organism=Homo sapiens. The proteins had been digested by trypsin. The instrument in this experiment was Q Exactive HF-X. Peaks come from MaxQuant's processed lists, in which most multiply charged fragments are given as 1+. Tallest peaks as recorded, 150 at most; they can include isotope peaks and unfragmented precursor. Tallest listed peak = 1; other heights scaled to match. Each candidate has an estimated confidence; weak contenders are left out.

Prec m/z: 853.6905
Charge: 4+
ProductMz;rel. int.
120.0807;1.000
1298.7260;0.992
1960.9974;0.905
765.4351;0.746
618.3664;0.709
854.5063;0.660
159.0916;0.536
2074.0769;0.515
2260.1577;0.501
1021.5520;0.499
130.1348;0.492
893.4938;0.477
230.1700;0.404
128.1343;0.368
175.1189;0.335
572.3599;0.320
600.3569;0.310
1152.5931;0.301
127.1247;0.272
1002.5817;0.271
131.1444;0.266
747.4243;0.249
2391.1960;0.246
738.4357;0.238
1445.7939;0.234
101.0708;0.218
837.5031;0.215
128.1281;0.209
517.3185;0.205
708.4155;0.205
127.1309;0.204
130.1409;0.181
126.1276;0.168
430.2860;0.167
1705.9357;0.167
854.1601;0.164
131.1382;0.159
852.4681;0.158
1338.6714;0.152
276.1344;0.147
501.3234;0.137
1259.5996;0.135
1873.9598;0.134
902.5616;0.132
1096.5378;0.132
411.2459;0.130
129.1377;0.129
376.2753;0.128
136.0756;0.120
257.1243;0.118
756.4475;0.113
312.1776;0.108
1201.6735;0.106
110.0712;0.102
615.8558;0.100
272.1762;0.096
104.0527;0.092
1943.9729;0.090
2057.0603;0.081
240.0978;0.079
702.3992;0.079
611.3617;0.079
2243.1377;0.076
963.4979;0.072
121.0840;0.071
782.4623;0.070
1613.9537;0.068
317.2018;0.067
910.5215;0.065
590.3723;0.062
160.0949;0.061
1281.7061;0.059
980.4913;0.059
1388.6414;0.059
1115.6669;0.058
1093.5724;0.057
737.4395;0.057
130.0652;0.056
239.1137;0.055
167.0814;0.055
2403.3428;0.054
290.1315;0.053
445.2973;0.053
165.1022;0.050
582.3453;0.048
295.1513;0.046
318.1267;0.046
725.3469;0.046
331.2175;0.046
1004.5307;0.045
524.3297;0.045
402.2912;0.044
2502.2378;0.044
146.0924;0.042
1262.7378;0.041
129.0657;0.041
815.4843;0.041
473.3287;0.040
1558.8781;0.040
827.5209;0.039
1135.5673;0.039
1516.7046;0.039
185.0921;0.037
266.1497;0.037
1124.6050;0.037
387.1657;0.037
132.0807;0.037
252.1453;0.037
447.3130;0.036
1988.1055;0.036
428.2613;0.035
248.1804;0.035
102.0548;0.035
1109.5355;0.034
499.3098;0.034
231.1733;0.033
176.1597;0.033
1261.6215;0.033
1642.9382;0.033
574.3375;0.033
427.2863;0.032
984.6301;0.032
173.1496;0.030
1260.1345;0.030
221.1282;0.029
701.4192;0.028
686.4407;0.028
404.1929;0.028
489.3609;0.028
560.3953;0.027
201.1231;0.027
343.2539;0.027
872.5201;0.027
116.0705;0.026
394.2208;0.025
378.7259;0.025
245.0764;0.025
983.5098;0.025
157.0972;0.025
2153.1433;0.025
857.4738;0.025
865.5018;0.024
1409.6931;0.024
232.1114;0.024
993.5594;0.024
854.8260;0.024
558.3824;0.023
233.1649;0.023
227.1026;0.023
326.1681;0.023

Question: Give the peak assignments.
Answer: 175.12 is y_1 +R, 312.18 is y_2 +H, 411.25 is y_3 +V, 524.33 is y_4 +I, 611.36 is y_5 +S, 708.42 is y_6 +P, 1096.54 is y_10, 1259.60 is y_11 +Y, 1388.64 is y_12 +E, 1516.70 is y_13 +Q, 1873.96 is y_14 +K[TMT6plex], 1961.00 is y_15 +S, 2074.08 is y_16 +I, 2260.16 is y_17 +W, 2391.20 is y_18 +M, 1260.13 is y_19(2+) +Q, 317.20 is b_1 +[TMT6plex]-S, 430.29 is b_2 +L, 517.32 is b_3 +S, 618.37 is b_4 +T, 765.44 is b_5 +F, 893.49 is b_6 +Q, 1021.55 is b_7 +Q, 1152.59 is b_8 +M, 1338.67 is b_9 +W, 2153.14 is b_14, 295.15 is y_2-NH3, 394.22 is y_3-NH3, 963.50 is y_9-H2O, 1943.97 is y_15-NH3, 2057.06 is y_16-NH3, 2243.14 is y_17-NH3, 2502.24 is y_19-NH3, 499.31 is b_3-H2O, 600.36 is b_4-H2O, 747.42 is b_5-H2O, 1004.53 is b_7-NH3, 1135.57 is b_8-NH3, 402.29 is a_2, 590.37 is a_4, 737.44 is a_5, 865.50 is a_6, 993.56 is a_7, 157.10 is int. PS-CO, 167.08 is int. PS-H2O, 185.09 is int. PS, 201.12 is int. LS, 245.08 is int. DE, 257.12 is int. QQ, 276.13 is int. FQ, 290.13 is int. MW-CO, 318.13 is int. MW, 404.19 is int. FQQ, 427.29 is int. SK[TMT6plex]-H2O, 445.30 is int. SK[TMT6plex], 558.38 is int. ISK[TMT6plex], 686.44 is int. ISK[TMT6plex]Q, 702.40 is int. SK[TMT6plex]QE, 101.07 is imm Q, 102.05 is imm E, 104.05 is imm M, 110.07 is imm H, 120.08 is imm F, 136.08 is imm Y, 159.09 is imm W, 230.17 is tag ion, 126.13 is reporter ion, 127.12 is reporter ion, 127.13 is reporter ion, 128.13 is reporter ion, 128.13 is reporter ion, 129.14 is reporter ion, 130.13 is reporter ion, 130.14 is reporter ion, 131.14 is reporter ion, 131.14 is reporter ion, 121.08 is imm F isotope, 160.09 is imm W isotope, 231.17 is tag ion isotope

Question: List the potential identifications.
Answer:
#1 [TMT6plex]-SLSTFQQMWISK[TMT6plex]QEYDESGPSIVHR, probability 0.98

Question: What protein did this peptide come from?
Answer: Actin, cytoplasmic 2 (ACTG1, P63261), residues 348 to 372; it is shared, with other genes numbering 6.

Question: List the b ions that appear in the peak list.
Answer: b1, b2, b3, b4, b5, b6, b7, b8, b9 and b14.

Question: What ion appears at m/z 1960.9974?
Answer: It is y_15 at m/z 1960.9974: the last 15 residues (SKQEYDESGPSIVHR), charge 1+.